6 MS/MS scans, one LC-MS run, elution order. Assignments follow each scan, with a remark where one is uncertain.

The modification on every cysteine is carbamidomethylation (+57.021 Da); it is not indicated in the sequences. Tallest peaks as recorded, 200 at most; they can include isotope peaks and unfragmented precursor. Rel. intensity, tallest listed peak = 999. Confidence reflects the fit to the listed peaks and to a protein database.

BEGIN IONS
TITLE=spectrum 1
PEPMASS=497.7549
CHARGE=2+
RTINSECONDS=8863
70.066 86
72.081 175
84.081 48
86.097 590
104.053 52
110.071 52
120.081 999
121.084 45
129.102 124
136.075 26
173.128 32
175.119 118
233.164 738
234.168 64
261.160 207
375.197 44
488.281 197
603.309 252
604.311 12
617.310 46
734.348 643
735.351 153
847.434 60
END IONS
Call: FLMDLAER
Reliability: 0.99
Other contenders: nothing close
Modified residues: none
Assigned peaks: 175.119 y1, 375.197 y3, 488.281 y4, 603.309 y5, 734.348 y6, 847.434 y7, 261.160 b2, 233.164 a2, 86.097 L/I immonium, 104.053 M immonium, 120.081 F immonium, 121.084 F immonium isotope, 234.168 a2 isotope, 604.311 y5 isotope, 735.351 y6 isotope

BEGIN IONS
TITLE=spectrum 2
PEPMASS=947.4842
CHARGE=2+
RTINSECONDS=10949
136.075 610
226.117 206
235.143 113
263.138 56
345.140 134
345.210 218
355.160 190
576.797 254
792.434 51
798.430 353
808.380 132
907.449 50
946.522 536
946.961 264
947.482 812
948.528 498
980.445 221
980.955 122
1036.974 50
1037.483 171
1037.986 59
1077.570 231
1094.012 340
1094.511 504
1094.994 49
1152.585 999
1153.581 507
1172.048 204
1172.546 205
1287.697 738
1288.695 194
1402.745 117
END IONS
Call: YVTQDPIGLDGGLNLYR
Reliability: 0.90
Other contenders: nothing close
Modified residues: none
Assigned peaks: 792.434 y7, 907.449 y8, 1077.570 y10, 1287.697 y12, 1402.745 y13, 263.138 b2, 235.143 a2, 947.482 precursor^2+, 345.140 internal TQD, 136.075 Y immonium, 1288.695 y12 isotope

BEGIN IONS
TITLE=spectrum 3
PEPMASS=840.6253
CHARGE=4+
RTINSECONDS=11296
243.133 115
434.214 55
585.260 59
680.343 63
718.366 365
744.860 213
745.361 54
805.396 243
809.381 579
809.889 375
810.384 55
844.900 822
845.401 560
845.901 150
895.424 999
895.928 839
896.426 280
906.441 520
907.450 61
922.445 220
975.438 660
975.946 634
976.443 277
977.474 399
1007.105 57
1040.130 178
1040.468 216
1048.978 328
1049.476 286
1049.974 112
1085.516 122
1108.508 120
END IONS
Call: ELVDAGHAFYCFCTAEELEQMRAEQQAR
Reliability: 0.90
Other contenders: nothing close
Modified residues: only the fixed ones
Assigned peaks: 680.343 y11^2+, 744.860 y12^2+, 809.381 y13^2+, 844.900 y14^2+, 895.424 y15^2+, 975.438 y16^2+, 1048.978 y17^2+, 243.133 b2, 922.445 b9-18, 745.361 y12^2+ isotope, 809.889 y13^2+ isotope, 810.384 y13^2+ 2nd isotope, 845.401 y14^2+ isotope, 845.901 y14^2+ 2nd isotope, 895.928 y15^2+ isotope, 896.426 y15^2+ 2nd isotope, 975.946 y16^2+ isotope, 976.443 y16^2+ 2nd isotope, 1049.476 y17^2+ isotope, 1049.974 y17^2+ 2nd isotope
Likely interfering peptide: NANDGISIAQTAEGAMATSGNIMQR (3+, m/z 841.06): 434.214 y3, 585.260 b6, 718.366 y6, 805.396 y7, 906.441 y8, 977.474 y9, 1085.516 b11

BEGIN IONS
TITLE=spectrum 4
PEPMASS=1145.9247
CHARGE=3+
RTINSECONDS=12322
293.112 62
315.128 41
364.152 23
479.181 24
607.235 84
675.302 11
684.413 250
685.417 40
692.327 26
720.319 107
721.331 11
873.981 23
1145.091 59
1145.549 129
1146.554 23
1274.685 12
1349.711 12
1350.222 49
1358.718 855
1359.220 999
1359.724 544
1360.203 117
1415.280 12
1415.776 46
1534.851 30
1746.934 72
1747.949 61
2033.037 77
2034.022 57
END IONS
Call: YEADQIPAGATLSQLMPDGHLTLTIDPVKGQR
Reliability: 0.90
Other contenders: nothing close
Modified residues: none
Assigned peaks: 684.413 y6, 1534.851 y14, 1746.934 y16, 873.981 y16^2+, 1274.685 y24^2+, 1358.718 y26^2+, 1415.280 y27^2+, 293.112 b2, 364.152 b3, 479.181 b4, 607.235 b5, 720.319 b6, 1349.711 y26-18^2+, 1350.222 y26-17^2+, 692.327 a6, 315.128 internal ADQ, 685.417 y6 isotope, 1359.220 y26^2+ isotope, 1359.724 y26^2+ 2nd isotope, 1747.949 y16 isotope

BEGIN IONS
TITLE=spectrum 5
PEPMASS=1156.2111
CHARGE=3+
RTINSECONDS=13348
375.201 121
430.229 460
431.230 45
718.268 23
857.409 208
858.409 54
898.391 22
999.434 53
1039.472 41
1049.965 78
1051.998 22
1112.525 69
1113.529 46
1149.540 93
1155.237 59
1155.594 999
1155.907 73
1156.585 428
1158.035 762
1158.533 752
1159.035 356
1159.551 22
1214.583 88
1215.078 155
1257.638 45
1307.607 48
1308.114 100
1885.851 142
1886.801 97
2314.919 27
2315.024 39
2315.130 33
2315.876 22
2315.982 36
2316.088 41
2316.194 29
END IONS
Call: INFYDTVDAIPDENFDTTGLLLTHESDPDAK
Reliability: 0.90
Other contenders: nothing close
Modified residues: none
Assigned peaks: 430.229 y4, 898.391 y8, 999.434 y9, 1112.525 y10, 1051.998 y19^2+, 1158.035 y21^2+, 1214.583 y22^2+, 1307.607 y24^2+, 375.201 b3, 1039.472 b9, 1149.540 y21-17^2+, 718.268 internal PDENFD, 431.230 y4 isotope, 1113.529 y10 isotope, 1158.533 y21^2+ isotope, 1159.035 y21^2+ 2nd isotope, 1215.078 y22^2+ isotope, 1308.114 y24^2+ isotope

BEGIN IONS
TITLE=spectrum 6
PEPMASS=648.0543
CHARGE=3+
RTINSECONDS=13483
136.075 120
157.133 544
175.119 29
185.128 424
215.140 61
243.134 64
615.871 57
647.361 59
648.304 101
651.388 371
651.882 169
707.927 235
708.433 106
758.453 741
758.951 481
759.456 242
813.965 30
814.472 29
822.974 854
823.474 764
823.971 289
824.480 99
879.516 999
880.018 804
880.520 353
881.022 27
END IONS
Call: ALLETLALIAYRQPITR
Reliability: 0.45
Other contenders: ALLETIALIAYRQPITR - 0.45
Mass alone cannot separate the I and L versions.
Assigned peaks (first sequence): 175.119 y1, 615.871 y10^2+, 651.388 y11^2+, 707.927 y12^2+, 758.453 y13^2+, 822.974 y14^2+, 879.516 y15^2+, 185.128 b2, 813.965 y14-18^2+, 157.133 a2, 215.140 internal TL, 243.134 internal LE, 136.075 Y immonium, 708.433 y12^2+ isotope, 758.951 y13^2+ isotope, 759.456 y13^2+ 2nd isotope, 814.472 y14-18^2+ isotope, 823.474 y14^2+ isotope, 823.971 y14^2+ 2nd isotope, 824.480 y14^2+ 3rd isotope, 880.018 y15^2+ isotope, 880.520 y15^2+ 2nd isotope, 881.022 y15^2+ 3rd isotope

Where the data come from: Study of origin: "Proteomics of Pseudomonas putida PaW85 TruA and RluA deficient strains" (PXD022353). Material from Pseudomonas putida KT2440 was analysed. The digesting enzyme was trypsin. Instrument | LTQ Orbitrap XL.